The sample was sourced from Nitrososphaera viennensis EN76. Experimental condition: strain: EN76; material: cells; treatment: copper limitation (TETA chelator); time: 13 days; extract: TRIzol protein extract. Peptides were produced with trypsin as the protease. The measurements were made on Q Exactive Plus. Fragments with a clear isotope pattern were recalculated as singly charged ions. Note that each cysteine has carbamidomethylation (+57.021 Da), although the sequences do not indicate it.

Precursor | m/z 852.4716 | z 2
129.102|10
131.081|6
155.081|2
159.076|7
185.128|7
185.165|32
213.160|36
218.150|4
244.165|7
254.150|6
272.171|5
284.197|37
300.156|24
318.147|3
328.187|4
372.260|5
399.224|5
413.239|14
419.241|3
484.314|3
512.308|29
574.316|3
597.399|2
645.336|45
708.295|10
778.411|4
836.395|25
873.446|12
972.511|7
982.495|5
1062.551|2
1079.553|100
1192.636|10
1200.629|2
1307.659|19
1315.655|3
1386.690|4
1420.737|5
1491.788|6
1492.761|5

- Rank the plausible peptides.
  VIALDLPGFGFSDKPK
Estimated probability: 0.99

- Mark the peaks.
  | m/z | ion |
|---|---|
| 129.102 | y1-H2O |
| 155.081 | int. PG |
| 185.128 | int. IA |
| 185.165 | a2 |
| 213.160 | b2 |
| 244.165 | y2 |
| 284.197 | b3 |
| 300.156 | int. ALD |
| 372.260 | y3 |
| 413.239 | int. IALD |
| 484.314 | a5 |
| 512.308 | b5 |
| 574.316 | y5 |
| 645.336 | y12-H2O 2+ |
| 778.411 | y7 |
| 982.495 | y9 |
| 1079.553 | y10 |
| 1192.636 | y11 |
| 1307.659 | y12 |
| 1420.737 | y13 |
| 1491.788 | y14 |